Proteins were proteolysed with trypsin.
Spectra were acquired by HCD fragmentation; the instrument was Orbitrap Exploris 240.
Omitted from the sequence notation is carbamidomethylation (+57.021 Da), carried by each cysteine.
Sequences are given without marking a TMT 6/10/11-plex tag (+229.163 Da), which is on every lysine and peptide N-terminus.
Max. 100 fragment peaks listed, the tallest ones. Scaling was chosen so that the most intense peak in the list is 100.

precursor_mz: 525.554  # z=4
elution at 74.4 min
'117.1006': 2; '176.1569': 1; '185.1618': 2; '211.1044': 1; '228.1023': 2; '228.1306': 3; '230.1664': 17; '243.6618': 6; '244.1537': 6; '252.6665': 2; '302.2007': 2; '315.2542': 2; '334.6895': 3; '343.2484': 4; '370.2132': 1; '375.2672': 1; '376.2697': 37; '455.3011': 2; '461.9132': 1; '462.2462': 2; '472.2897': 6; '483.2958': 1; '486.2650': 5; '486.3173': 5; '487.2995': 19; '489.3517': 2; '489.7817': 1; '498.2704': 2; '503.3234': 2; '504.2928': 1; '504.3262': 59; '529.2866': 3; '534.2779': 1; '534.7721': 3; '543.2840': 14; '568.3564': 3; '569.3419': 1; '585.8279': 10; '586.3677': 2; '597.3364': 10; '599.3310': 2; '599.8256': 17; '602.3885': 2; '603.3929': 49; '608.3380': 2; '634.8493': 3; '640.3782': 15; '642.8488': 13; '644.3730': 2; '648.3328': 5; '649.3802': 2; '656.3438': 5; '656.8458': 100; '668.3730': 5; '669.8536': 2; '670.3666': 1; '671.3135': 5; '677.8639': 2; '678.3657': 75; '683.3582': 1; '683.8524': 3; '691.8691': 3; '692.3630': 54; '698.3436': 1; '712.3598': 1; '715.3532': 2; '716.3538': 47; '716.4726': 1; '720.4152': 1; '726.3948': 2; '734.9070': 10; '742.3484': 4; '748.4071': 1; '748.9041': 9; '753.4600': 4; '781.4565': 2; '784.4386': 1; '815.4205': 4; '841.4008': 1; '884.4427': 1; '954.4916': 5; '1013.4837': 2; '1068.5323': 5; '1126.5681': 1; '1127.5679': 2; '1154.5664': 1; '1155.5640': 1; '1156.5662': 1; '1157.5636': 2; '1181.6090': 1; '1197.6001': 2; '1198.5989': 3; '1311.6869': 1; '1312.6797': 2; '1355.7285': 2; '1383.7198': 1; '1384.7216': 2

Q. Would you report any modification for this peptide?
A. The answer is no.

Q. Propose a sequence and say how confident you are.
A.
1) LEEDVRNLNAIVQK [99%]

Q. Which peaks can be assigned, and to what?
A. 656.8458 (b9++), 504.3262 (y2+), 692.3630 (b10++), 603.3929 (y3+), 716.3538 (b4+), 376.2697 (y1+), 487.2995 (y2-NH3+), 230.1664 (tag ion), 599.8256 (b8++), 543.2840 (b7++), 748.9041 (b11++), 244.1537 (y2-NH3++), 472.2897 (b2+), 1068.5323 (b7-NH3+), 486.2650 (b6++), 648.3328 (b9-NH3++), 954.4916 (b6-NH3+), 486.3173 (y2-H2O+), 343.2484 (b1+), 815.4205 (b5+), 534.7721 (b7-NH3++), 228.1306 (int(NL)), 683.8524 (b10-NH3++), 1355.7285 (a10+), 1312.6797 (b9+), 252.6665 (y2++), 315.2542 (a1+), 586.3677 (y3-NH3+), 498.2704 (int(RNLN)), 302.2007 (y3++), 1384.7216 (b10+ isotope), 534.2779 (b7-H2O++), 716.4726 (y4+), 1383.7198 (b10+), 370.2132 (int(VRN)), 483.2958 (int(VRNL)), 683.3582 (b10-H2O++), 1181.6090 (b8-NH3+), 698.3436 (b4-H2O+)